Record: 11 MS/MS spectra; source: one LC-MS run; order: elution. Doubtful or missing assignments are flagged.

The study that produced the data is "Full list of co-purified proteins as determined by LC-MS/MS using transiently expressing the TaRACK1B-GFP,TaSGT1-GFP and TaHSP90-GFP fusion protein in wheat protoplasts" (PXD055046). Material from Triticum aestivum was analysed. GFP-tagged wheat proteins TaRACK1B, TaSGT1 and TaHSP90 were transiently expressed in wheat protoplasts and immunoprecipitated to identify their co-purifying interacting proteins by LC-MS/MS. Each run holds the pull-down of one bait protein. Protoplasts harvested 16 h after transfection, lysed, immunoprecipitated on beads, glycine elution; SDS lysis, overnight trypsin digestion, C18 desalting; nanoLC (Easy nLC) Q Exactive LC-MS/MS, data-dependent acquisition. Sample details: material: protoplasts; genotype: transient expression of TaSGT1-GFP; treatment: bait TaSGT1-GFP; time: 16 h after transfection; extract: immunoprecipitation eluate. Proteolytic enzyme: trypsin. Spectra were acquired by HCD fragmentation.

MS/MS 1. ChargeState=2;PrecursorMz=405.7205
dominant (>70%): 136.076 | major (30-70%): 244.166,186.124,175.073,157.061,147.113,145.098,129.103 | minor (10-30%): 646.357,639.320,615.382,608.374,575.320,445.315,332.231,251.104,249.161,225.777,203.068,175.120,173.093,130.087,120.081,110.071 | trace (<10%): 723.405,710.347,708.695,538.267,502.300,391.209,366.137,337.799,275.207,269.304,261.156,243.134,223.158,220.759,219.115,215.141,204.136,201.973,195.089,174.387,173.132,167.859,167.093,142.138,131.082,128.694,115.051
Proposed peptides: {"SDYIGKK": 0.99}
Modifications: none | Intensity explained: 45% | Backbone bonds with an ion: 6 of 6 | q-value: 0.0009 | Observed mass: 809.426 Da | Peptide ends: one end was not made by the enzyme
Peaks accounted for: {"129.10": "y1-H2O", "130.09": "y1-NH3", "136.08": "imm(Y)", "147.11": "y1", "175.07": "a2", "203.07": "b2", "223.16": "y4++", "275.21": "y2", "332.23": "y3", "366.14": "b3", "445.32": "y4", "608.37": "y5", "723.41": "y6"}

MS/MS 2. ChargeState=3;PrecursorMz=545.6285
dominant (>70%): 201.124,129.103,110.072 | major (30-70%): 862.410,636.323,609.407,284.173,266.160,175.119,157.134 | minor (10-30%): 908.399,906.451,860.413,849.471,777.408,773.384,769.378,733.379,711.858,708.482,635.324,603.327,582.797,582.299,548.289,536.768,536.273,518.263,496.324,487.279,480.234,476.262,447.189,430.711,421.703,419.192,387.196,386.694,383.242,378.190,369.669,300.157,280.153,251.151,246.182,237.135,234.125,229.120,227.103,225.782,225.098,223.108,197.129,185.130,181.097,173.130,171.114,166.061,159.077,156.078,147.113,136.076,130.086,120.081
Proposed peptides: {"LHGPAM(+15.99)DSTVILVHK selected as M+1": 0.98}
Modifications: oxidation on M6 | Intensity explained: 36% | Backbone bonds with an ion: 9 of 14 | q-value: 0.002 | Observed mass: 1633.864 Da (M+1 peak)
Peaks accounted for: {"110.07": "imm(H)", "129.10": "y1-H2O", "130.09": "y1-NH3", "147.11": "y1", "251.15": "b2", "266.16": "y2-H2O", "284.17": "y2", "369.67": "b7++", "383.24": "y3", "476.26": "b5", "496.32": "y4", "609.41": "y5", "708.48": "y6", "862.41": "b9-CH4SO", "908.40": "b9-H2O"}

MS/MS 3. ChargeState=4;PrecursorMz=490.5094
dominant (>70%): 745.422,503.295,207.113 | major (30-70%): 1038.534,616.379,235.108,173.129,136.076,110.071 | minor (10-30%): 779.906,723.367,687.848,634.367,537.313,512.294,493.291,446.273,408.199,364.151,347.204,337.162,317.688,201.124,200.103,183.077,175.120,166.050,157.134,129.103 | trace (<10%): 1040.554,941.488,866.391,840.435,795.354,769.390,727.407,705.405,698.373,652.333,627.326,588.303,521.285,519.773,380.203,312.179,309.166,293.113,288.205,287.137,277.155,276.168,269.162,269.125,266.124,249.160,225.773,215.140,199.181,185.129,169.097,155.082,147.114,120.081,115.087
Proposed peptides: {"AQSLLAAGAHPTAAADSLHR selected as M+1": 0.98}
Modifications: none | Intensity explained: 28% | Backbone bonds with an ion: 15 of 19 | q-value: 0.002 | Observed mass: 1958.008 Da (M+1 peak)
Peaks accounted for: {"110.07": "imm(H)", "175.12": "y1", "183.08": "b2-NH3", "200.10": "b2", "266.12": "GAH internal", "269.13": "b3-H2O", "287.14": "b3", "312.18": "y2", "337.16": "AGAH internal", "512.29": "y4", "519.77": "y10++", "588.30": "y11++", "627.33": "y5", "652.33": "y13++", "687.85": "y14++", "723.37": "y15++", "769.39": "y7", "779.91": "y16++", "840.44": "y8", "941.49": "y9", "1038.53": "y10"}

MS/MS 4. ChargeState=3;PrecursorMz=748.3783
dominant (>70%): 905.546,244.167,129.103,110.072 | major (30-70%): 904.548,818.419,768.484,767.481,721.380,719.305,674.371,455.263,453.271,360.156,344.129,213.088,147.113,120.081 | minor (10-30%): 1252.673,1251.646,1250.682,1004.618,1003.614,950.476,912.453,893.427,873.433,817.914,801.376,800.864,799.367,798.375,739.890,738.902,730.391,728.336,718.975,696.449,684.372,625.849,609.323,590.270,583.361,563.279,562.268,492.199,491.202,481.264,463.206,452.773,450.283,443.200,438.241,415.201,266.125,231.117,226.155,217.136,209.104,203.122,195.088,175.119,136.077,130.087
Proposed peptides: {"VMIHQPSGGAQGQATDIAIQAK + a sodium ion in place of a proton (+21.982 Da) (site open)": 0.40}
Observed mass: 2242.113 Da
Peaks accounted for: {"110.07": "imm(H)", "129.10": "y1-H2O", "130.09": "y1-NH3", "147.11": "y1", "203.12": "a2", "231.12": "b2", "453.27": "a4", "481.26": "b4", "609.32": "b5", "800.86": "b16++", "817.91": "y17++", "818.42": "y17++ 13C", "873.43": "y18-NH3++", "950.48": "y19++"}

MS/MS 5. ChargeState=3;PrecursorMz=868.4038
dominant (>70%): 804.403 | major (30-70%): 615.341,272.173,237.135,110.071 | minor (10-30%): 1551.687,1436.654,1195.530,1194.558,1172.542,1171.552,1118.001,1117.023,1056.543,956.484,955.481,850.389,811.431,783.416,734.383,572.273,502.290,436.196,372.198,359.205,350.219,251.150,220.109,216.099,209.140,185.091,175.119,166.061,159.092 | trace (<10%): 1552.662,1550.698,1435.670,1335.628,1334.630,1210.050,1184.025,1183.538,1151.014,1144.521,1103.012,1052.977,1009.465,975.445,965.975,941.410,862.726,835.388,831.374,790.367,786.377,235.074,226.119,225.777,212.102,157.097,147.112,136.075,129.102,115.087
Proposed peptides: {"VHLTGDSGHFDTYDTSGPQNISPR selected as M+2": 0.99}
Modifications: none | Intensity explained: 37% | Backbone bonds with an ion: 12 of 23 | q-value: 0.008 | Observed mass: 2602.190 Da (M+2 peak)
Peaks accounted for: {"110.07": "imm(H)", "136.08": "imm(Y)", "175.12": "y1", "209.14": "a2", "237.14": "b2", "272.17": "y2", "350.22": "b3", "359.21": "y3", "811.43": "y7", "955.48": "y9", "956.48": "y9 13C", "1056.54": "y10", "1118.00": "y21-NH3++", "1171.55": "y11", "1334.63": "y12", "1335.63": "y12 13C", "1435.67": "y13", "1550.70": "y14"}

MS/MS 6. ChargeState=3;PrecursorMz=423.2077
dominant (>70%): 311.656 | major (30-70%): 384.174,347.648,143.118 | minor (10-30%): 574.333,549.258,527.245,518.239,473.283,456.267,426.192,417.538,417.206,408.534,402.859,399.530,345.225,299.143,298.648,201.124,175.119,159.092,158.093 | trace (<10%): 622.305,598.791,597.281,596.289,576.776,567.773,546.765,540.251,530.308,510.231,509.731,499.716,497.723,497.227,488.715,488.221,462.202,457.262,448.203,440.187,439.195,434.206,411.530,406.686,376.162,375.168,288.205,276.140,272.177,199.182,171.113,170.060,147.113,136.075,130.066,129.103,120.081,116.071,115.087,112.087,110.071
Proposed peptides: {"AVWLADTQGLR with a calcium ion in place of two protons (+37.947 Da) (unlocalised)": 0.90}
Observed mass: 1266.601 Da
Peaks accounted for: {"112.09": "imm(R-NH3)", "143.12": "a2", "158.09": "y1-NH3", "159.09": "imm(W)", "171.11": "b2", "175.12": "y1", "288.21": "y2", "345.23": "y3", "399.53": "y10+++", "417.21": "p-H2O+++", "417.54": "p-NH3+++", "473.28": "y4", "540.25": "y9-H2O++", "549.26": "y9++", "574.33": "y5", "598.79": "y10++"}

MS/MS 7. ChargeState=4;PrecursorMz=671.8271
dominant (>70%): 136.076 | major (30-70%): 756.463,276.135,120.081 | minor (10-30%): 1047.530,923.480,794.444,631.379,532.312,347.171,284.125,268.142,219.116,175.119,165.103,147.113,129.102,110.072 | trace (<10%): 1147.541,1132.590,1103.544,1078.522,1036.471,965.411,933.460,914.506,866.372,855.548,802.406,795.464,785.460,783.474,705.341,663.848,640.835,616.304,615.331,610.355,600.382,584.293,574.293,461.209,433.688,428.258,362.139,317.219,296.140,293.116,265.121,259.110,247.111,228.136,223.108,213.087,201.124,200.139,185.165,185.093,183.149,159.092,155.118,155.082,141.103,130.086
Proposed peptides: {"FQAPTGDGTHEAVLSSYEYVSQGLK": 0.90}
Modifications: none | Intensity explained: 51% | Backbone bonds with an ion: 8 of 24 | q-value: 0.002 | Observed mass: 2683.279 Da | Peptide ends: one end was not made by the enzyme
Peaks accounted for: {"110.07": "imm(H)", "120.08": "imm(F)", "129.10": "y1-H2O", "130.09": "y1-NH3", "136.08": "imm(Y)", "147.11": "y1", "201.12": "LS internal", "259.11": "b2-NH3", "265.12": "YE-CO internal", "276.14": "b2", "293.12": "YE internal", "317.22": "y3", "347.17": "b3", "532.31": "y5", "631.38": "y6", "794.44": "y7", "923.48": "y8"}

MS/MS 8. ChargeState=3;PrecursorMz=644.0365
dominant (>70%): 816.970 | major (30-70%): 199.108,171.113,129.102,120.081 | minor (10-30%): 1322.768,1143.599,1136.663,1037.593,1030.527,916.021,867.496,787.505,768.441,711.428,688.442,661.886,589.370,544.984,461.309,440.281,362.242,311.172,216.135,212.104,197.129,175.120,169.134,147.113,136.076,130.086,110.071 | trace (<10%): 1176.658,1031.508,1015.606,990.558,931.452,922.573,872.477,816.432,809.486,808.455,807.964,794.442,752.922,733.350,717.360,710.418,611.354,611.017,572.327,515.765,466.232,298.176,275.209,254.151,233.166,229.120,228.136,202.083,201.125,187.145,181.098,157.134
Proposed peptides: {"VPTPNVSVVDLVVQVSKK with a sodium ion in place of a proton (+21.982 Da); the site is not settled": 0.90}
Observed mass: 1929.088 Da
Peaks accounted for: {"129.10": "y1-H2O", "130.09": "y1-NH3", "147.11": "y1", "169.13": "a2", "171.11": "PT-CO internal", "181.10": "PT-H2O internal", "197.13": "b2", "199.11": "PT internal", "212.10": "PN internal", "216.14": "SK internal", "228.14": "VQ internal", "275.21": "y2", "298.18": "b3", "311.17": "PNV internal", "362.24": "y3", "461.31": "y4", "544.98": "y15+++", "589.37": "y5", "611.02": "y17+++", "611.35": "y17+++ 13C", "661.89": "y12++", "688.44": "y6", "711.43": "y13++", "768.44": "y14++", "787.51": "y7", "794.44": "b8", "807.96": "y15-H2O++", "808.46": "y15-NH3++", "816.97": "y15++", "867.50": "y16++", "916.02": "y17++", "1030.53": "b10", "1037.59": "y9", "1136.66": "y10", "1143.60": "b11", "1322.77": "y12"}

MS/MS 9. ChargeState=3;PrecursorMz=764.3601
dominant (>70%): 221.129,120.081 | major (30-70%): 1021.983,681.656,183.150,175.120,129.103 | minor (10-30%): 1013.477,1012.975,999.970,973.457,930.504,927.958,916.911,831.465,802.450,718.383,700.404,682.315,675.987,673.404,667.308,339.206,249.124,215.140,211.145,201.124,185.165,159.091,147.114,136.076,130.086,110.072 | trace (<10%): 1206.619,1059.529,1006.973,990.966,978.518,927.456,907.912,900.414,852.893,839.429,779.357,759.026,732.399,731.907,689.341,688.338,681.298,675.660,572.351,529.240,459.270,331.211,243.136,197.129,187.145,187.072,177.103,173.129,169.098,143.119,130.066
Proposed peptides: {"TFPIQFPESFEQETLQGVR and a calcium ion in place of two protons (+37.947 Da), position not fixed by the fragments": 0.90}
Observed mass: 2290.058 Da
Peaks accounted for: {"120.08": "imm(F)", "175.12": "y1", "183.15": "PI-CO internal", "187.15": "TL-CO internal", "197.13": "TL-H2O internal", "211.15": "PI internal", "215.14": "TL internal", "221.13": "a2", "249.12": "b2", "331.21": "y3", "339.21": "PIQ internal", "459.27": "y4", "572.35": "y5", "673.40": "y6", "681.66": "y17+++", "779.36": "y13++", "802.45": "y7", "852.89": "y14++", "907.91": "y15-H2O++", "916.91": "y15++", "930.50": "y8", "973.46": "y16++", "1012.98": "y17-H2O++", "1013.48": "y17-NH3++", "1021.98": "y17++", "1206.62": "y10"}

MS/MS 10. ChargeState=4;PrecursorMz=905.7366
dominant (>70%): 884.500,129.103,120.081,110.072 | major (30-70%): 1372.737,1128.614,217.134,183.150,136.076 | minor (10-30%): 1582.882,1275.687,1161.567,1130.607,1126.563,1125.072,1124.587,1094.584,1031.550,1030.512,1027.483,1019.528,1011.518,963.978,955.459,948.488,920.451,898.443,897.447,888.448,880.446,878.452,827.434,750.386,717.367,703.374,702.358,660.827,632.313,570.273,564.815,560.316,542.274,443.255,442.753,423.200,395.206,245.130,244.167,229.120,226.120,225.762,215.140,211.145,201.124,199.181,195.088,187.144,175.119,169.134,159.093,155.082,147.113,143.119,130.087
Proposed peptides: {"LEGHFGSLADVHGLFDTNAKPIAFPVPQVISANR selected as M+2": 0.55}
Observed mass: 3618.917 Da (M+2 peak)
Peaks accounted for: {"110.07": "imm(H)", "120.08": "imm(F)", "175.12": "y1", "215.14": "a2", "423.20": "ADVH internal", "442.75": "y8++", "443.26": "y8++ 13C", "560.32": "y5", "632.31": "b12++", "660.83": "b13++", "717.37": "b14++", "884.50": "y8", "1027.48": "b10", "1126.56": "b11"}

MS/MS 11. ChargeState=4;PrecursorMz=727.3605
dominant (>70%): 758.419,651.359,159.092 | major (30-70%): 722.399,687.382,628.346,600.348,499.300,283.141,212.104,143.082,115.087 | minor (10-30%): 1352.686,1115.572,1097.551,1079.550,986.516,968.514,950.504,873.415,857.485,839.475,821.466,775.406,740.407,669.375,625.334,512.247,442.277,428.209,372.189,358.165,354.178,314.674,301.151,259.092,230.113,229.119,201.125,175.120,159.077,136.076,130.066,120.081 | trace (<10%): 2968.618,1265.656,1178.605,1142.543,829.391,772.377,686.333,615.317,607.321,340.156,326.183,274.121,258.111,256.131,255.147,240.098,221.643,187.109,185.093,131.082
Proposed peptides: no confident match
Observed mass: 2905.413 Da